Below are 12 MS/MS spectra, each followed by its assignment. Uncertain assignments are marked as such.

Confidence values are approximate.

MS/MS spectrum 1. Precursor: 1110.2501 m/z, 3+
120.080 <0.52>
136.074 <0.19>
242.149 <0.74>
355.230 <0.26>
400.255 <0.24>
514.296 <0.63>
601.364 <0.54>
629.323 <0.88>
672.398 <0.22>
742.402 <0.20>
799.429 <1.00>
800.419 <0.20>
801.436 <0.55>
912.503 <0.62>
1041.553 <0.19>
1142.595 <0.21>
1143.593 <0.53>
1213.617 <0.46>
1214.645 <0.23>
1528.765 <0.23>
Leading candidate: LQIFVAEPNIEGNFNISGGLATELGLN(+0.98)GGPGVK via the M+2 peak - 90%
Chemical formula: C149H236N38O48; Neutral mass: 3327.728 Da (M+2 peak)
Ion assignments:
120.080 <0.52> (Imm-F)
136.074 <0.19> (n/a)
242.149 <0.74> (b2)
355.230 <0.26> (b3)
400.255 <0.24> (y4)
514.296 <0.63> (y6)
601.364 <0.54> (b5)
629.323 <0.88> (y7)
672.398 <0.22> (b6)
742.402 <0.20> (y8)
799.429 <1.00> (y9)
800.419 <0.20> (n/a)
801.436 <0.55> (b7)
912.503 <0.62> (y10)
1041.553 <0.19> (y11)
1142.595 <0.21> (y12)
1143.593 <0.53> (y12 iso1)
1213.617 <0.46> (y13)
1214.645 <0.23> (n/a)
1528.765 <0.23> (n/a)

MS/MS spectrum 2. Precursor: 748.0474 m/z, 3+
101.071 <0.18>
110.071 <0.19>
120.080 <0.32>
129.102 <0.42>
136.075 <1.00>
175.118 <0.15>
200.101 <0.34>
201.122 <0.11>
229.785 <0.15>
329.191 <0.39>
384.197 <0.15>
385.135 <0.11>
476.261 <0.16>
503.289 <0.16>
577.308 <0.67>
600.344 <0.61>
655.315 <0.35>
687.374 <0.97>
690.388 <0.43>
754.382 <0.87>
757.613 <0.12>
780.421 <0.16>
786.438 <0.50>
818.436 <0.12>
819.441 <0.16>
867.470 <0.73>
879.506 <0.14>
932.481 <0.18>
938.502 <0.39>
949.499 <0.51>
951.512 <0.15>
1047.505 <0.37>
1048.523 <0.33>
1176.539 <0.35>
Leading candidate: VFHN(+0.98)GVVIAQEDNQLTFGPR - 95%
Chemical formula: C100H152N28O31; Precursor error: +1.1 ppm; Neutral mass: 2241.120 Da
Ion assignments:
101.071 <0.18> (Imm-Q)
110.071 <0.19> (Imm-H)
120.080 <0.32> (Imm-F)
129.102 <0.42> (n/a)
136.075 <1.00> (n/a)
175.118 <0.15> (y1)
200.101 <0.34> (int(AQ))
201.122 <0.11> (n/a)
229.785 <0.15> (n/a)
329.191 <0.39> (y3)
384.197 <0.15> (b3)
385.135 <0.11> (n/a)
476.261 <0.16> (y4)
503.289 <0.16> (n/a)
577.308 <0.67> (y5)
600.344 <0.61> (n/a)
655.315 <0.35> (b6)
687.374 <0.97> (n/a)
690.388 <0.43> (y6)
754.382 <0.87> (b7)
757.613 <0.12> (n/a)
780.421 <0.16> (n/a)
786.438 <0.50> (n/a)
818.436 <0.12> (y7)
819.441 <0.16> (n/a)
867.470 <0.73> (b8)
879.506 <0.14> (n/a)
932.481 <0.18> (y8)
938.502 <0.39> (b9)
949.499 <0.51> (n/a)
951.512 <0.15> (n/a)
1047.505 <0.37> (y9)
1048.523 <0.33> (n/a)
1176.539 <0.35> (y10)

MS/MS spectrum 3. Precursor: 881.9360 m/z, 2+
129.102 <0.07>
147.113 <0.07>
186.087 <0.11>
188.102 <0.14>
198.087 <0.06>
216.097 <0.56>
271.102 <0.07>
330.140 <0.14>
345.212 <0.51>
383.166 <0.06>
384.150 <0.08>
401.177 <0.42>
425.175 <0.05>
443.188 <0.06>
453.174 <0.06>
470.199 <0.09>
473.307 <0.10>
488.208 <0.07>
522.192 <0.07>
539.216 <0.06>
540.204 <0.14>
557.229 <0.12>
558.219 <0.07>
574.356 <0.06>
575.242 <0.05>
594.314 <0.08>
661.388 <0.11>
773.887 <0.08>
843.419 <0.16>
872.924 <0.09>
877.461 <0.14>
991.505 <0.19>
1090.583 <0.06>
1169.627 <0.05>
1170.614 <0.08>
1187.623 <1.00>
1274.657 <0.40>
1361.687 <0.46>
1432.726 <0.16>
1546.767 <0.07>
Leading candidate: NTNASSPVNSESTKPTK via the M+1 peak - 99%
Chemical formula: C71H120N22O30; Neutral mass: 1761.857 Da (M+1 peak)
Ion assignments:
129.102 <0.07> (y1-H2O)
147.113 <0.07> (y1)
186.087 <0.11> (int(NA))
188.102 <0.14> (a2)
198.087 <0.06> (b2-H2O)
216.097 <0.56> (b2)
271.102 <0.07> (n/a)
330.140 <0.14> (b3)
345.212 <0.51> (y3)
383.166 <0.06> (b4-H2O)
384.150 <0.08> (b4-NH3)
401.177 <0.42> (b4)
425.175 <0.05> (n/a)
443.188 <0.06> (n/a)
453.174 <0.06> (n/a)
470.199 <0.09> (b5-H2O)
473.307 <0.10> (y4)
488.208 <0.07> (b5)
522.192 <0.07> (n/a)
539.216 <0.06> (n/a)
540.204 <0.14> (n/a)
557.229 <0.12> (b6-H2O)
558.219 <0.07> (b6-NH3)
574.356 <0.06> (y5)
575.242 <0.05> (b6)
594.314 <0.08> (y11 2+)
661.388 <0.11> (y6)
773.887 <0.08> (y15 2+)
843.419 <0.16> (n/a)
872.924 <0.09> (prec-NH3 2+)
877.461 <0.14> (y8)
991.505 <0.19> (y9)
1090.583 <0.06> (n/a)
1169.627 <0.05> (n/a)
1170.614 <0.08> (n/a)
1187.623 <1.00> (y11)
1274.657 <0.40> (y12)
1361.687 <0.46> (y13)
1432.726 <0.16> (y14)
1546.767 <0.07> (y15)

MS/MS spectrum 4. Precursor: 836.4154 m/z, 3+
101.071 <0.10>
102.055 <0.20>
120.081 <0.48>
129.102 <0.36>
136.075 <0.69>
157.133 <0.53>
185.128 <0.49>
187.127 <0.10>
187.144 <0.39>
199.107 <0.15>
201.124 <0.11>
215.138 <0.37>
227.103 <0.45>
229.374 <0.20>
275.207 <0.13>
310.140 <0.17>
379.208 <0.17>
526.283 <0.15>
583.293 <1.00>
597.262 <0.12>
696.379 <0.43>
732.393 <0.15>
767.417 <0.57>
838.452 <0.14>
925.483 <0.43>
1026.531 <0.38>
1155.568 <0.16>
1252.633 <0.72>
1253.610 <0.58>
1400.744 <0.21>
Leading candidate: LSLNDASLFYEPETSAALGFGFR via the M+2 peak - 95%
Chemical formula: C115H169N27O36; Neutral mass: 2506.224 Da (M+2 peak)
Ion assignments:
101.071 <0.10> (n/a)
102.055 <0.20> (Imm-E)
120.081 <0.48> (Imm-F)
129.102 <0.36> (n/a)
136.075 <0.69> (Imm-Y)
157.133 <0.53> (int(AL-CO))
185.128 <0.49> (int(AL))
187.127 <0.10> (n/a)
187.144 <0.39> (n/a)
199.107 <0.15> (int(EP-CO))
201.124 <0.11> (b2)
215.138 <0.37> (n/a)
227.103 <0.45> (int(EP))
229.374 <0.20> (n/a)
275.207 <0.13> (n/a)
310.140 <0.17> (n/a)
379.208 <0.17> (y3)
526.283 <0.15> (y4)
583.293 <1.00> (y5)
597.262 <0.12> (n/a)
696.379 <0.43> (y6)
732.393 <0.15> (n/a)
767.417 <0.57> (y7)
838.452 <0.14> (y8)
925.483 <0.43> (y9)
1026.531 <0.38> (y10)
1155.568 <0.16> (y11)
1252.633 <0.72> (y12)
1253.610 <0.58> (b11)
1400.744 <0.21> (n/a)

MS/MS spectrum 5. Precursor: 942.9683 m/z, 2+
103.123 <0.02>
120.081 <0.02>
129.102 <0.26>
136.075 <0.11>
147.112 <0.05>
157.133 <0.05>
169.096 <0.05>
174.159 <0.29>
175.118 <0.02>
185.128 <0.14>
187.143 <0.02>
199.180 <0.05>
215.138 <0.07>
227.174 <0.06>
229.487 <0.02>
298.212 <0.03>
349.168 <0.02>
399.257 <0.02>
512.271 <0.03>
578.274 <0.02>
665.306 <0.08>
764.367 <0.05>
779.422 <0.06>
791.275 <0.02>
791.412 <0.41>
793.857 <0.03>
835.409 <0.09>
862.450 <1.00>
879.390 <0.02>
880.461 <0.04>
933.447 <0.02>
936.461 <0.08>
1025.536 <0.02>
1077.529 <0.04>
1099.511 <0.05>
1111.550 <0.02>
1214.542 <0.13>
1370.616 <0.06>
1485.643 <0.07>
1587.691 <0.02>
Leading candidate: ALLTN(+0.98)GVDYTAVSSAASDK via the M+1 peak - 90%
Chemical formula: C80H130N20O32; Neutral mass: 1883.922 Da (M+1 peak)
Ion assignments:
103.123 <0.02> (n/a)
120.081 <0.02> (n/a)
129.102 <0.26> (y1-H2O)
136.075 <0.11> (Imm-Y)
147.112 <0.05> (y1)
157.133 <0.05> (a2)
169.096 <0.05> (n/a)
174.159 <0.29> (n/a)
175.118 <0.02> (n/a)
185.128 <0.14> (b2)
187.143 <0.02> (n/a)
199.180 <0.05> (n/a)
215.138 <0.07> (n/a)
227.174 <0.06> (n/a)
229.487 <0.02> (n/a)
298.212 <0.03> (b3)
349.168 <0.02> (y3)
399.257 <0.02> (b4)
512.271 <0.03> (n/a)
578.274 <0.02> (y6)
665.306 <0.08> (y7)
764.367 <0.05> (y8)
779.422 <0.06> (n/a)
791.275 <0.02> (n/a)
791.412 <0.41> (n/a)
793.857 <0.03> (y16 2+)
835.409 <0.09> (y9)
862.450 <1.00> (n/a)
879.390 <0.02> (n/a)
880.461 <0.04> (n/a)
933.447 <0.02> (prec-H2O 2+)
936.461 <0.08> (y10)
1025.536 <0.02> (n/a)
1077.529 <0.04> (n/a)
1099.511 <0.05> (y11)
1111.550 <0.02> (n/a)
1214.542 <0.13> (y12)
1370.616 <0.06> (y14)
1485.643 <0.07> (y15)
1587.691 <0.02> (n/a)

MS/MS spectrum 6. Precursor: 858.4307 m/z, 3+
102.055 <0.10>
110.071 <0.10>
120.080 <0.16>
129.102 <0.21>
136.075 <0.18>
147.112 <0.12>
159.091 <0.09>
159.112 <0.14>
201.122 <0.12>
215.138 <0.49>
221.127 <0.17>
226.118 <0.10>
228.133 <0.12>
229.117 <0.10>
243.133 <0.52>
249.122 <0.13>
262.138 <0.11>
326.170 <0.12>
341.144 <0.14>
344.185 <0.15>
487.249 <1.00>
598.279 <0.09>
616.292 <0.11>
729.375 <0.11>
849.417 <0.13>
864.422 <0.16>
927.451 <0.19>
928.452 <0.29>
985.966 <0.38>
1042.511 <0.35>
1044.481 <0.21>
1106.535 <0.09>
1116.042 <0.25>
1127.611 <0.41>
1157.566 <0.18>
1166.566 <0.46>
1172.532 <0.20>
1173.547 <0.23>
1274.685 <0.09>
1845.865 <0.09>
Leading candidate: EAVVHQAFGNIFFANPSFFFQR - 30% / VQGYVEPSLVEAKPEFGYQFER via the M+1 peak - 10%
More than one sequence is compatible with the scan.
Neutral mass: 2572.270 Da
Ion assignments under the best match:
102.055 <0.10> (a1)
110.071 <0.10> (Imm-H)
120.080 <0.16> (Imm-F)
129.102 <0.21> (n/a)
136.075 <0.18> (n/a)
147.112 <0.12> (n/a)
159.091 <0.09> (n/a)
159.112 <0.14> (n/a)
201.122 <0.12> (n/a)
215.138 <0.49> (n/a)
221.127 <0.17> (n/a)
226.118 <0.10> (n/a)
228.133 <0.12> (n/a)
229.117 <0.10> (n/a)
243.133 <0.52> (n/a)
249.122 <0.13> (n/a)
262.138 <0.11> (n/a)
326.170 <0.12> (n/a)
341.144 <0.14> (n/a)
344.185 <0.15> (n/a)
487.249 <1.00> (n/a)
598.279 <0.09> (n/a)
616.292 <0.11> (n/a)
729.375 <0.11> (n/a)
849.417 <0.13> (n/a)
864.422 <0.16> (b8-H2O)
927.451 <0.19> (n/a)
928.452 <0.29> (y7)
985.966 <0.38> (n/a)
1042.511 <0.35> (y8)
1044.481 <0.21> (n/a)
1106.535 <0.09> (n/a)
1116.042 <0.25> (n/a)
1127.611 <0.41> (n/a)
1157.566 <0.18> (n/a)
1166.566 <0.46> (n/a)
1172.532 <0.20> (n/a)
1173.547 <0.23> (n/a)
1274.685 <0.09> (n/a)
1845.865 <0.09> (n/a)

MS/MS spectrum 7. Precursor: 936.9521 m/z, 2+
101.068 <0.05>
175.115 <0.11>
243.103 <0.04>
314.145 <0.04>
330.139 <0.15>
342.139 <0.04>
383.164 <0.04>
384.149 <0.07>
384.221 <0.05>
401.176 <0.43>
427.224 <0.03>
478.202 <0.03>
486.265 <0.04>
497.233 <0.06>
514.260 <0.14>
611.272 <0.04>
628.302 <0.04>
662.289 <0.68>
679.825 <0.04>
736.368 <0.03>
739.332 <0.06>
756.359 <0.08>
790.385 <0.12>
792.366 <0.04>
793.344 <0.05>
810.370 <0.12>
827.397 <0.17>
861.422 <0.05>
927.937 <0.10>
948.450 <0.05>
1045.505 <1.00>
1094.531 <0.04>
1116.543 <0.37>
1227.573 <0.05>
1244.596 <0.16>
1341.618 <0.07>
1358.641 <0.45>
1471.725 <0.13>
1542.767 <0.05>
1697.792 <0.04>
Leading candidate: SNQAINQAPSAKPSGMDR via the M+1 peak - 99%
Chemical formula: C75H126N26O28S; Neutral mass: 1871.890 Da (M+1 peak)
Ion assignments:
101.068 <0.05> (n/a)
175.115 <0.11> (n/a)
243.103 <0.04> (n/a)
314.145 <0.04> (int(NQA))
330.139 <0.15> (b3)
342.139 <0.04> (n/a)
383.164 <0.04> (b4-H2O)
384.149 <0.07> (b4-NH3)
384.221 <0.05> (int(PSAK))
401.176 <0.43> (b4)
427.224 <0.03> (int(NQAI))
478.202 <0.03> (y4)
486.265 <0.04> (a5)
497.233 <0.06> (b5-NH3)
514.260 <0.14> (b5)
611.272 <0.04> (b6-NH3)
628.302 <0.04> (b6)
662.289 <0.68> (y6)
679.825 <0.04> (y13 2+)
736.368 <0.03> (y14 2+)
739.332 <0.06> (b7-NH3)
756.359 <0.08> (b7)
790.385 <0.12> (y7)
792.366 <0.04> (n/a)
793.344 <0.05> (n/a)
810.370 <0.12> (b8-NH3)
827.397 <0.17> (b8)
861.422 <0.05> (y8)
927.937 <0.10> (prec-NH3 2+)
948.450 <0.05> (y9)
1045.505 <1.00> (y10)
1094.531 <0.04> (n/a)
1116.543 <0.37> (y11)
1227.573 <0.05> (y12-NH3)
1244.596 <0.16> (y12)
1341.618 <0.07> (y13-NH3)
1358.641 <0.45> (y13)
1471.725 <0.13> (y14)
1542.767 <0.05> (y15)
1697.792 <0.04> (b17)

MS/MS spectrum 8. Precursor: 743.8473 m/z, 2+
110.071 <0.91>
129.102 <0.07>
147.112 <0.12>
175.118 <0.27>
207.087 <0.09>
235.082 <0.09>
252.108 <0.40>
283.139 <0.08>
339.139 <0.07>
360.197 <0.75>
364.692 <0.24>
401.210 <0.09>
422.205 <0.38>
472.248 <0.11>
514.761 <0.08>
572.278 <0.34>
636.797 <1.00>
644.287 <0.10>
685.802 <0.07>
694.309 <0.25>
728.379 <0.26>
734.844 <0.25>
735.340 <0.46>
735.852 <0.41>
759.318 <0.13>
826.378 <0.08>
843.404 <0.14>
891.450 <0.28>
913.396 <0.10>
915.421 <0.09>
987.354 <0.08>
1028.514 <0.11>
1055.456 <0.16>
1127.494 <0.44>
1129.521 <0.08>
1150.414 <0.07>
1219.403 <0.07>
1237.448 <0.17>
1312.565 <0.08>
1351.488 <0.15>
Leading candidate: VN(+0.98)TVNDDRPDNAR - 99%
Chemical formula: C58H95N21O25; Precursor error: -0.5 ppm; Neutral mass: 1485.680 Da
Ion assignments:
110.071 <0.91> (n/a)
129.102 <0.07> (n/a)
147.112 <0.12> (n/a)
175.118 <0.27> (y1)
207.087 <0.09> (n/a)
235.082 <0.09> (n/a)
252.108 <0.40> (n/a)
283.139 <0.08> (n/a)
339.139 <0.07> (n/a)
360.197 <0.75> (y3)
364.692 <0.24> (y6 2+)
401.210 <0.09> (n/a)
422.205 <0.38> (y7 2+)
472.248 <0.11> (n/a)
514.761 <0.08> (n/a)
572.278 <0.34> (y5)
636.797 <1.00> (y11 2+)
644.287 <0.10> (b6)
685.802 <0.07> (y12-NH3 2+)
694.309 <0.25> (y12 2+)
728.379 <0.26> (y6)
734.844 <0.25> (prec-H2O 2+)
735.340 <0.46> (n/a)
735.852 <0.41> (n/a)
759.318 <0.13> (b7)
826.378 <0.08> (y7-NH3)
843.404 <0.14> (y7)
891.450 <0.28> (n/a)
913.396 <0.10> (n/a)
915.421 <0.09> (b8)
987.354 <0.08> (n/a)
1028.514 <0.11> (n/a)
1055.456 <0.16> (y9-NH3)
1127.494 <0.44> (b10)
1129.521 <0.08> (n/a)
1150.414 <0.07> (n/a)
1219.403 <0.07> (n/a)
1237.448 <0.17> (n/a)
1312.565 <0.08> (b12)
1351.488 <0.15> (n/a)

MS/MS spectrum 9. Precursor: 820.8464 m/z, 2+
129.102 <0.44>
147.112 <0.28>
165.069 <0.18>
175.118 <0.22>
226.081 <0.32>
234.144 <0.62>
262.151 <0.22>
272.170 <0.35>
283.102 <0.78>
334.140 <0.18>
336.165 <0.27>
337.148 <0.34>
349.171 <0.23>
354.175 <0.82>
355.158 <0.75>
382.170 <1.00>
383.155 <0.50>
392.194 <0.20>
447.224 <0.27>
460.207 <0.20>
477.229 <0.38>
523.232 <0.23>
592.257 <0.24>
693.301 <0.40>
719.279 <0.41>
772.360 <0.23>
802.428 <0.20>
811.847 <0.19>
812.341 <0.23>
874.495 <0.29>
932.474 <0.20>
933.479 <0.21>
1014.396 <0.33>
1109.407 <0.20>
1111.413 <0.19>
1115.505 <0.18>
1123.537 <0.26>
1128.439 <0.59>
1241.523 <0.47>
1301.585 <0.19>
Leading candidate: none found
Neutral mass: 1639.678 Da

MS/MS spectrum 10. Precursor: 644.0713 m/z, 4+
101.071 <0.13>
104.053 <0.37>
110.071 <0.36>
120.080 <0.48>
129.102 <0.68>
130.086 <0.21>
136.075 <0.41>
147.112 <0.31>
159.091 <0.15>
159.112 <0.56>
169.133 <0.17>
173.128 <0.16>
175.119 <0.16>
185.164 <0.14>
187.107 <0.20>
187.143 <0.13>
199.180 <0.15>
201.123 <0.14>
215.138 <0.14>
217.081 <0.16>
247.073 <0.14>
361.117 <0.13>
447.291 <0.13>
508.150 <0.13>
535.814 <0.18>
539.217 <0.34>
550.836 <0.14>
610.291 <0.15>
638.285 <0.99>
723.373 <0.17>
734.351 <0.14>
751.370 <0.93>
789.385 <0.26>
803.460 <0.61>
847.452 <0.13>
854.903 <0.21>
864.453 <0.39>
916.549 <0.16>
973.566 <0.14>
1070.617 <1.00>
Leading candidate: TNHADVILMDM(+15.99)NMPGIGGLEATKK via the M+1 peak - 45% / TNHADVILMDMNM(+15.99)PGIGGLEATKK via the M+1 peak - 40%
These differ only in where the modification sits.
Neutral mass: 2572.256 Da (M+1 peak)
Ion assignments under the best match:
101.071 <0.13> (n/a)
104.053 <0.37> (Imm-M)
110.071 <0.36> (Imm-H)
120.080 <0.48> (n/a)
129.102 <0.68> (y1-H2O)
130.086 <0.21> (y1-NH3)
136.075 <0.41> (n/a)
147.112 <0.31> (y1)
159.091 <0.15> (n/a)
159.112 <0.56> (n/a)
169.133 <0.17> (n/a)
173.128 <0.16> (n/a)
175.119 <0.16> (n/a)
185.164 <0.14> (n/a)
187.107 <0.20> (n/a)
187.143 <0.13> (n/a)
199.180 <0.15> (n/a)
201.123 <0.14> (n/a)
215.138 <0.14> (n/a)
217.081 <0.16> (n/a)
247.073 <0.14> (int(MD))
361.117 <0.13> (n/a)
447.291 <0.13> (y4)
508.150 <0.13> (int(MDM(+15.99)N))
535.814 <0.18> (y11 2+)
539.217 <0.34> (b5)
550.836 <0.14> (n/a)
610.291 <0.15> (a6)
638.285 <0.99> (b6)
723.373 <0.17> (a7)
734.351 <0.14> (b7-NH3)
751.370 <0.93> (b7)
789.385 <0.26> (y15 2+)
803.460 <0.61> (y8)
847.452 <0.13> (n/a)
854.903 <0.21> (y16 2+)
864.453 <0.39> (b8)
916.549 <0.16> (y9)
973.566 <0.14> (y10)
1070.617 <1.00> (y11)

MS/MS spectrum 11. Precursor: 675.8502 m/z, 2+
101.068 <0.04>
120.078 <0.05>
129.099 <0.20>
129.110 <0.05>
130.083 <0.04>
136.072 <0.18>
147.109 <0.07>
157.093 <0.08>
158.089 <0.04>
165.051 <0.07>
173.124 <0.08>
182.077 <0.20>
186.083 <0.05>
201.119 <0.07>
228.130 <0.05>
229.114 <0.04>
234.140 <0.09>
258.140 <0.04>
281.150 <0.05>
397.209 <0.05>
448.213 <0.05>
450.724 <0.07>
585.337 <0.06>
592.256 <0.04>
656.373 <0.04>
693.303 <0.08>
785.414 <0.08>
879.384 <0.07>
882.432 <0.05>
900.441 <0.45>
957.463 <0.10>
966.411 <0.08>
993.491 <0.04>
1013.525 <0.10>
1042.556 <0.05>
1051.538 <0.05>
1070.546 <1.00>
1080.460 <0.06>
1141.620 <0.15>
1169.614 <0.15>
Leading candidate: TVGVAEIESM(+15.99)VAK via the M+1 peak - 55%
Neutral mass: 1349.686 Da (M+1 peak)
Ion assignments:
101.068 <0.04> (n/a)
120.078 <0.05> (n/a)
129.099 <0.20> (n/a)
129.110 <0.05> (n/a)
130.083 <0.04> (n/a)
136.072 <0.18> (n/a)
147.109 <0.07> (n/a)
157.093 <0.08> (n/a)
158.089 <0.04> (n/a)
165.051 <0.07> (n/a)
173.124 <0.08> (n/a)
182.077 <0.20> (n/a)
186.083 <0.05> (n/a)
201.119 <0.07> (n/a)
228.130 <0.05> (n/a)
229.114 <0.04> (n/a)
234.140 <0.09> (n/a)
258.140 <0.04> (b3)
281.150 <0.05> (n/a)
397.209 <0.05> (y7 2+)
448.213 <0.05> (n/a)
450.724 <0.07> (n/a)
585.337 <0.06> (n/a)
592.256 <0.04> (n/a)
656.373 <0.04> (n/a)
693.303 <0.08> (n/a)
785.414 <0.08> (n/a)
879.384 <0.07> (n/a)
882.432 <0.05> (n/a)
900.441 <0.45> (n/a)
957.463 <0.10> (n/a)
966.411 <0.08> (n/a)
993.491 <0.04> (y9)
1013.525 <0.10> (n/a)
1042.556 <0.05> (n/a)
1051.538 <0.05> (n/a)
1070.546 <1.00> (n/a)
1080.460 <0.06> (n/a)
1141.620 <0.15> (n/a)
1169.614 <0.15> (n/a)

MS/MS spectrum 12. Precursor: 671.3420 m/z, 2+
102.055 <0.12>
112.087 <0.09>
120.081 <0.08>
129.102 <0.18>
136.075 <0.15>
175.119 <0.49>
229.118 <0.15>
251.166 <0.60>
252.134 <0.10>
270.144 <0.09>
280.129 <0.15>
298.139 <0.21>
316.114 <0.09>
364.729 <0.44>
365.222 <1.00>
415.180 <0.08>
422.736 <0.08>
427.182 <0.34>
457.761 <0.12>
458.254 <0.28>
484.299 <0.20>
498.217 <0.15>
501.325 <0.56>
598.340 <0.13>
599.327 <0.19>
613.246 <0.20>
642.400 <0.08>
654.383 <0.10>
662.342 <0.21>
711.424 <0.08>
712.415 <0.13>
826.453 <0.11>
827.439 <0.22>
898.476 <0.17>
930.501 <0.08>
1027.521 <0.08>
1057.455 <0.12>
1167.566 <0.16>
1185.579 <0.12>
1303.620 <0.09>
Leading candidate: no reliable match
Neutral mass: 1340.669 Da

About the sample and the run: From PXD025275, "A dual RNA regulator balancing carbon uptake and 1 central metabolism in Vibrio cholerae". Organism of origin: Vibrio cholerae O1 biovar El Tor str. N16961. Co-immunoprecipitation proteomics to identify proteins binding the small protein VcdP in Vibrio cholerae. Wild-type cells carrying an empty vector control or a SPA-tagged VcdP over-expression plasmid were pulled down with anti-FLAG antibody, in three replicates each. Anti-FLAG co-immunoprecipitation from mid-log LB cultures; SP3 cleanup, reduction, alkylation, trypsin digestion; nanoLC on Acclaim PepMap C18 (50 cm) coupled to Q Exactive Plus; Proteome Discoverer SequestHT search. Enzymatic digestion was performed using trypsin. Fragmentation: HCD; instrument: Q Exactive Plus.